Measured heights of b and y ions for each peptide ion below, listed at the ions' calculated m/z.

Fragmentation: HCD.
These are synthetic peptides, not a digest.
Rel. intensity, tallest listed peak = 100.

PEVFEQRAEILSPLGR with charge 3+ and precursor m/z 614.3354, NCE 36
175.119 | 17 [y(1)]; 221.642 | 2 [y(4) 2+]; 227.103 | 82 [b(2)]; 232.140 | 3 [y(2)];
326.171 | 15 [b(3)]; 345.224 | 1 [y(3)]; 442.277 | 18 [y(4)]; 443.725 | 2 [b(7) 2+];
529.309 | 24 [y(5)]; 543.764 | 4 [b(9) 2+]; 556.333 | 4 [y(10) 2+]; 620.362 | 39 [y(11) 2+];
642.393 | 20 [y(6)]; 684.883 | 19 [y(12) 2+]; 755.477 | 15 [y(7)]; 758.418 | 72 [y(13) 2+];
807.952 | 100 [y(14) 2+]; 872.473 | 81 [y(15) 2+]; 884.520 | 8 [y(8)]; 955.557 | 12 [y(9)];
1086.521 | 6 [b(9)]

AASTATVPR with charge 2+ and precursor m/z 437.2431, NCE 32
143.081 | 54 [b(2)]; 175.119 | 14 [y(1)]; 230.114 | 8 [b(3)]; 272.172 | 34 [y(2)];
331.161 | 1 [b(4)]; 371.240 | 20 [y(3)]; 472.288 | 89 [y(4)]; 543.325 | 100 [y(5)];
644.373 | 40 [y(6)]; 731.405 | 73 [y(7)]; 802.442 | 5 [y(8)]

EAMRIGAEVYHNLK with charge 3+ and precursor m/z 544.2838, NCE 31
147.113 | 57 [y(1)]; 201.087 | 13 [b(2)]; 256.153 | 9 [y(4) 2+]; 260.197 | 10 [y(2)];
337.685 | 37 [y(5) 2+]; 365.189 | 8 [b(7) 2+]; 374.240 | 31 [y(3)]; 387.219 | 26 [y(6) 2+];
429.711 | 3 [b(8) 2+]; 451.740 | 11 [y(7) 2+]; 487.259 | 7 [y(8) 2+]; 511.299 | 67 [y(4)];
515.769 | 7 [y(9) 2+]; 629.306 | 8 [b(11) 2+]; 650.362 | 12 [y(11) 2+]; 674.362 | 100 [y(5)];
686.327 | 17 [b(12) 2+]; 715.882 | 41 [y(12) 2+]; 729.371 | 19 [b(7)]; 742.869 | 12 [b(13) 2+];
751.401 | 31 [y(13) 2+]; 773.430 | 29 [y(6)]; 858.414 | 49 [b(8)]; 902.473 | 11 [y(7)];
957.482 | 14 [b(9)]; 1120.546 | 5 [b(10)]

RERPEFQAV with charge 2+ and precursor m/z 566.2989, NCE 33
118.086 | 25 [y(1)]; 189.123 | 50 [y(2)]; 286.151 | 25 [b(2)]; 334.677 | 100 [b(5) 2+];
408.212 | 25 [b(6) 2+]; 442.252 | 25 [b(3)]; 472.241 | 100 [b(7) 2+]; 507.759 | 50 [b(8) 2+];
846.447 | 25 [y(7)]